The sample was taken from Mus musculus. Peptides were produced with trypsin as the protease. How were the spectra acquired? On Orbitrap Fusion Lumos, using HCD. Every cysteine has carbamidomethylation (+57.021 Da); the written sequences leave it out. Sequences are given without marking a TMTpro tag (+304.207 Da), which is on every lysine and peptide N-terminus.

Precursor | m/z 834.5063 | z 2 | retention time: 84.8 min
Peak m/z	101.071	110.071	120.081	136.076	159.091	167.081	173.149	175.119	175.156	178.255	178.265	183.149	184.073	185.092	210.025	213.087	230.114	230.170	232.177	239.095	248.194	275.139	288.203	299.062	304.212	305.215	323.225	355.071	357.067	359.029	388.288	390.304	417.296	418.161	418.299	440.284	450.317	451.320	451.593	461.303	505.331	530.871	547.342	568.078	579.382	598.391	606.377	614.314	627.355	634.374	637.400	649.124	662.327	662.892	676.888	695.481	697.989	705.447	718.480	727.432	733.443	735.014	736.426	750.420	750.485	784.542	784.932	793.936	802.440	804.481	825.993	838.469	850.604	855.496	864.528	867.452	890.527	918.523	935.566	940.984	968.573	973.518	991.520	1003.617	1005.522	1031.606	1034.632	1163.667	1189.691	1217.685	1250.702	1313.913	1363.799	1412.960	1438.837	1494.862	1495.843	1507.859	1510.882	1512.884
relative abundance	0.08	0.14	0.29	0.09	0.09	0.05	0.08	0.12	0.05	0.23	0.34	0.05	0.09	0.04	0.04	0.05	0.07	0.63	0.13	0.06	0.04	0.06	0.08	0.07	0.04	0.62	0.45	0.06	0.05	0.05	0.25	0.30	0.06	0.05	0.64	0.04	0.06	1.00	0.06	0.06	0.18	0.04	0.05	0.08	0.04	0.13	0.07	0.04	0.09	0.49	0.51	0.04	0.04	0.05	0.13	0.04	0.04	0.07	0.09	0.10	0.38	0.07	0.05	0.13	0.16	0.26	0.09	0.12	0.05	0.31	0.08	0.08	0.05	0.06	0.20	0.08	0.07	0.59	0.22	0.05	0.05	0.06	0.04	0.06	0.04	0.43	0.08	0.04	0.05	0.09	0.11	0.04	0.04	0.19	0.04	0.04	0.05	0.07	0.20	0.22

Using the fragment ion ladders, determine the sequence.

Neutral mass 1666.998 Da (precursor m/z 834.5063, 2+).

Starting from water plus a proton (19.018), the y series reads from the C-terminus:
y1 451.320: +432.302 = K(+304.21)
y2 637.400: +186.080 = W
y3 750.485: +113.085 = L/I
y4 864.528: +114.043 = N
y5 935.566: +71.038 = A
y6 1034.632: +99.066 = V
y7 1163.667: +129.035 = E
y8 1250.702: +87.035 = S
What is left from the last y ion to MH+: 417.30 = L/I with the terminal +304.21

From the N-terminus, the b series, with one proton (1.007) as its origin:
b1 418.299: +417.292 = L/I with the terminal +304.21
b2 505.331: +87.032 = S
b3 634.374: +129.043 = E
b4 733.443: +99.069 = V
b5 804.481: +71.038 = A
b6 918.523: +114.042 = N
b7 1031.606: +113.083 = L/I
b8 1217.685: +186.079 = W
Interval from the last b ion to the full peptide (MH+ less H2O): 432.31 = K(+304.21)

The matching peptide is LSEVANLWK; 1666.990 Da is its calculated mass. The steps do not tell L from I, so the letters chosen there are not shown by the ladders.

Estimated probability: 99%
Interpreted peaks:
y1	451.320
y2	637.400
y3	750.485
y4	864.528
y5	935.566
y6	1034.632
y7	1163.667
y8	1250.702
b1	418.299
b2	505.331
b3	634.374
b4	733.443
b5	804.481
b6	918.523
b7	1031.606
b8	1217.685
a1	390.304
a3	606.377
a4	705.447
a6	890.527
a7	1003.617
a8	1189.691
precursor-NH3(2+)	825.993
W immonium	159.091
tag ion	305.215